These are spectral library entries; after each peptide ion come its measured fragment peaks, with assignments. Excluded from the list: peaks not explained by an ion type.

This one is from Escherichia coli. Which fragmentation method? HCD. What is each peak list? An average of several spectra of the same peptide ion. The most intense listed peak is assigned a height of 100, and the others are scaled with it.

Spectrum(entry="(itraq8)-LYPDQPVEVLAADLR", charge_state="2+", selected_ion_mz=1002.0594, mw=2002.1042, data=[
    (136.08,7,"Imm-Y"),
    (175.12,20,"y_1"),
    (271.18,5,"y_2-17"),
    (288.20,99,"y_2"),
    (305.21,21,"intact tag"),
    (326.17,5,"int. PVE"),
    (341.15,8,"int. PDQ"),
    (390.30,15,"a_1"),
    (418.30,100,"b_1"),
    (545.31,4,"y_5"),
    (553.37,21,"a_2"),
    (581.36,43,"b_2"),
    (757.46,8,"y_7"),
    (793.44,11,"b_4"),
    (921.50,7,"b_5"),
    (1082.62,19,"y_10"),
    (1193.66,10,"y_11-17"),
    (1210.69,22,"y_11"),
    (1422.77,51,"y_13"),
    (1585.83,22,"y_14")
])
Conf.: confident, 99%

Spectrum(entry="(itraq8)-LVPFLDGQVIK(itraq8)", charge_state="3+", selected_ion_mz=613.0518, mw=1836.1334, data=[
    (101.07,10,"Imm-Q"),
    (173.06,9,"int. DG"),
    (186.09,11,"int. GQ"),
    (217.14,18,"int. PF-28"),
    (229.12,7,"int. LD"),
    (245.13,20,"int. PF"),
    (301.12,7,"int. DGQ"),
    (305.21,17,"intact tag"),
    (358.21,6,"int. PFL"),
    (390.30,7,"a_1"),
    (418.30,72,"b_1"),
    (451.32,69,"y_1"),
    (473.24,18,"int. PFLD"),
    (489.37,9,"a_2"),
    (517.37,100,"b_2"),
    (564.41,53,"y_2"),
    (658.33,7,"int. PFLDGQ"),
    (663.48,14,"y_3"),
    (761.49,23,"b_4"),
    (874.57,7,"b_5"),
    (1174.69,6,"b_8")
])
Conf.: confident, 99%

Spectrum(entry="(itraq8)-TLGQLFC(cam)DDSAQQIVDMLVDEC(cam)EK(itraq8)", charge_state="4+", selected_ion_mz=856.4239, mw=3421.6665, data=[
    (101.07,35,"Imm-Q"),
    (102.06,22,"Imm-E"),
    (104.05,32,"Imm-M"),
    (133.04,40,"Imm-C(cam)"),
    (186.09,14,"int. GQ"),
    (257.13,16,"int. QQ"),
    (305.21,29,"intact tag"),
    (391.09,17,"int. C(cam)DD"),
    (406.26,37,"b_1"),
    (451.32,85,"y_1"),
    (519.34,35,"b_2"),
    (576.37,17,"b_3"),
    (580.36,28,"y_2"),
    (704.43,100,"b_4"),
    (740.39,32,"y_3"),
    (817.51,79,"b_5"),
    (869.43,20,"y_4"),
    (964.58,42,"b_6"),
    (984.45,48,"y_5"),
    (1083.53,30,"y_6"),
    (1196.61,13,"y_7"),
    (1442.67,16,"y_9")
])
Conf.: confident, 99%

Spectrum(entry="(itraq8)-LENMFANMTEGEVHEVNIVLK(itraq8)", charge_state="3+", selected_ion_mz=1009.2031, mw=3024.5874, data=[
    (104.05,15,"Imm-M"),
    (110.07,100,"Imm-H"),
    (267.11,18,"int. HE"),
    (305.21,25,"intact tag"),
    (366.18,13,"int. EVH"),
    (418.30,34,"b_1"),
    (451.32,72,"y_1"),
    (547.34,16,"b_2"),
    (564.40,33,"y_2"),
    (661.39,24,"b_3"),
    (663.47,21,"y_3"),
    (792.43,26,"b_4"),
    (890.60,15,"y_5"),
    (939.50,18,"b_5"),
    (989.67,13,"y_6"),
    (1124.57,17,"b_7"),
    (1125.56,16,"b_7 isotope")
])
Conf.: confident, 99%

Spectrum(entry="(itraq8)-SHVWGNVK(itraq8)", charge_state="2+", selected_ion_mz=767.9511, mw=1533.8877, data=[
    (110.07,32,"Imm-H"),
    (305.21,41,"intact tag"),
    (392.24,58,"b_1"),
    (451.32,78,"y_1"),
    (493.26,17,"b_6^2+"),
    (501.31,38,"a_2"),
    (511.29,38,"b_2-18"),
    (529.30,100,"b_2"),
    (600.38,36,"a_3"),
    (628.37,76,"b_3"),
    (721.45,32,"y_4"),
    (814.45,19,"b_4"),
    (907.53,47,"y_5"),
    (985.52,28,"b_6"),
    (1006.60,20,"y_6"),
    (1084.59,16,"b_7")
])
Conf.: confident, 99%